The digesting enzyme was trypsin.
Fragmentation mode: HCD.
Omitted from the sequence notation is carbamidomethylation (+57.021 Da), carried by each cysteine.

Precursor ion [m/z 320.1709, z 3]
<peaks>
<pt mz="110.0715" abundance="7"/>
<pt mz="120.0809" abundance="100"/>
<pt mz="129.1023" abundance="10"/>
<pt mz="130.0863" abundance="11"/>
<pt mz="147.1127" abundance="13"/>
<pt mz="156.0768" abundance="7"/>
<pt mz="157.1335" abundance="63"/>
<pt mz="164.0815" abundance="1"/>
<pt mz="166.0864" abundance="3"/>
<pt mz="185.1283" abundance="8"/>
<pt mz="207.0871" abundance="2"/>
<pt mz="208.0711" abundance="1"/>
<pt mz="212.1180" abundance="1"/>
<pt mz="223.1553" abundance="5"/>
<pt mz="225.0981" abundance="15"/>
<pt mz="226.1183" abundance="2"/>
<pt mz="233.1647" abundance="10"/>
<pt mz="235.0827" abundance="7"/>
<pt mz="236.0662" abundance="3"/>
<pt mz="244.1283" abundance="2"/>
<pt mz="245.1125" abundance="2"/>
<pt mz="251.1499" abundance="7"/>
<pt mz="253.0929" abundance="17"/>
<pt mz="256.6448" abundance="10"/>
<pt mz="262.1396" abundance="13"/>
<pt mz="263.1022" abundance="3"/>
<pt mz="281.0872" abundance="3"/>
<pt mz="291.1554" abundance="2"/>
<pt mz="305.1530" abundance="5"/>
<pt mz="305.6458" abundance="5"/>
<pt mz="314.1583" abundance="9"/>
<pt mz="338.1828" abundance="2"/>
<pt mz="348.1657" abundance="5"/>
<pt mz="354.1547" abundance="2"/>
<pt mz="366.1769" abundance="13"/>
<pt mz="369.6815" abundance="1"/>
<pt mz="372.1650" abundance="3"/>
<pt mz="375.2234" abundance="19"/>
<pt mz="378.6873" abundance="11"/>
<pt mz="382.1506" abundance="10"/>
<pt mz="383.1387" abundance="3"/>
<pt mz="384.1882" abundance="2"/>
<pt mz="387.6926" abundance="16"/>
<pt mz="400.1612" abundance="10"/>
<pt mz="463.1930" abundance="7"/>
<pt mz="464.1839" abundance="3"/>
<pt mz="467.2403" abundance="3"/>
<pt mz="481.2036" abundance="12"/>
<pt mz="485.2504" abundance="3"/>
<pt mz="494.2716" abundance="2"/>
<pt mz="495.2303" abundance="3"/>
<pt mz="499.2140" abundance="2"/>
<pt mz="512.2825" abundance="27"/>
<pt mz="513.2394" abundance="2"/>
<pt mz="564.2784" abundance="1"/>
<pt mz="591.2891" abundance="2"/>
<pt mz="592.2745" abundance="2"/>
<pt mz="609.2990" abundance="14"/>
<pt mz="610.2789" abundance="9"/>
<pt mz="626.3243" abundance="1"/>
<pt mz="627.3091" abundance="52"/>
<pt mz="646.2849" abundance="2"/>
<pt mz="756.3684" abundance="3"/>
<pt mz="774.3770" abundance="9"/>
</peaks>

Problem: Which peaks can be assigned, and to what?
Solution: y1+ +K (147.1127); y2+ +D (262.1396); y3+ +I (375.2234); y4+ +H (512.2825); y4++ (256.6448); y5+ +N(+0.98) (627.3091); y5++ (314.1583); y6+ +F (774.3770); y6++ (387.6926); b2+ +AL (185.1283); y1-H2O+ (129.1023); y1-NH3+ (130.0863); y2-H2O+ (244.1283); y2-NH3+ (245.1125); y4-H2O+ (494.2716); y5-H2O+ (609.2990); y5-NH3+ (610.2789); y5-H2O++ (305.1530); y5-NH3++ (305.6458); y6-H2O+ (756.3684); y6-H2O++ (378.6873); a2+ (157.1335); internal HI-CO (223.1553); internal N(+0.98)H-CO (225.0981); internal HI (251.1499); internal N(+0.98)H (253.0929); internal FN(+0.98) (263.1022); internal N(+0.98)HI (366.1769); internal FN(+0.98)H (400.1612); internal N(+0.98)HID (481.2036); Imm-H (110.0715); Imm-F (120.0809)

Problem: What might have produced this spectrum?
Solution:
- ALFN(+0.98)HIDK, probability 0.99